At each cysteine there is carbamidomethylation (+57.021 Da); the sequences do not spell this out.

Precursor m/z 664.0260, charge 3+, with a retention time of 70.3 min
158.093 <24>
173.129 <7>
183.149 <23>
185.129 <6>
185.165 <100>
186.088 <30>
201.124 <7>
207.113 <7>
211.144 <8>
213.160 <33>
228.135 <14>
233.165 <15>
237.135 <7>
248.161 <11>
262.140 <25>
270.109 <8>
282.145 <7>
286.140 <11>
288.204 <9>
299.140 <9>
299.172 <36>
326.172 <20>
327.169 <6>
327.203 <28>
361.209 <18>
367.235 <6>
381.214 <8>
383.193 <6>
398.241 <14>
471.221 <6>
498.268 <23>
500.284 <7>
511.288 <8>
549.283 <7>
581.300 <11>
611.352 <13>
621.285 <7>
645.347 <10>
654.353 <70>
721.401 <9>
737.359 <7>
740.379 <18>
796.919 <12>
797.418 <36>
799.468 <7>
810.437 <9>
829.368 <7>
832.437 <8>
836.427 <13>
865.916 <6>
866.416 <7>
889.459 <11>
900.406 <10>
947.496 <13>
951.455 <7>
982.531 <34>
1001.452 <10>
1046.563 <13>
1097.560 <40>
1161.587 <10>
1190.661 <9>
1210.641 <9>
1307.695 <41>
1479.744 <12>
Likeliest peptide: VINALGDPIDGKGEIHVDK (confidence 0.99)
Modified residues: none
Molecular formula: C87H144N24O29
Precursor mass error: +1.5 ppm
Precursor neutral mass: 1989.056 Da
Residues the ladder does not order: V1-I2, G6-D7, G11-K12, G13-E14, D18-K19
Peaks accounted for:
262.140 → y2
361.209 → y3
498.268 → y4
611.352 → y5
797.418 → y7
982.531 → y9
1097.560 → y10
549.283 → y10 2+
1210.641 → y11
1307.695 → y12
654.353 → y12 2+
1479.744 → y14
796.919 → y15 2+
832.437 → y16 2+
889.459 → y17 2+
213.160 → b2
327.203 → b3
398.241 → b4
645.347 → y12-H2O 2+
381.214 → b4-NH3
185.165 → a2
158.093 → int NA-CO
183.149 → int PI-CO
185.129 → int AL
186.088 → int NA
211.144 → int PI
228.135 → int IN
237.135 → int HV
270.109 → int GDP
286.140 → int LGD
299.172 → int INA
326.172 → int DPI
383.193 → int LGDP
511.288 → int PIDGK

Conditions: Sample organism: Fusobacterium nucleatum subsp. nucleatum ATCC 23726. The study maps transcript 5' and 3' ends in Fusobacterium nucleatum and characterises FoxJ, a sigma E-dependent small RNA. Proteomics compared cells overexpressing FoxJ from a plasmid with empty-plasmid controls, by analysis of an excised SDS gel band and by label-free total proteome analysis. Digestion was done with trypsin. The fragmentation method was HCD, and the measurements were made on Orbitrap Fusion.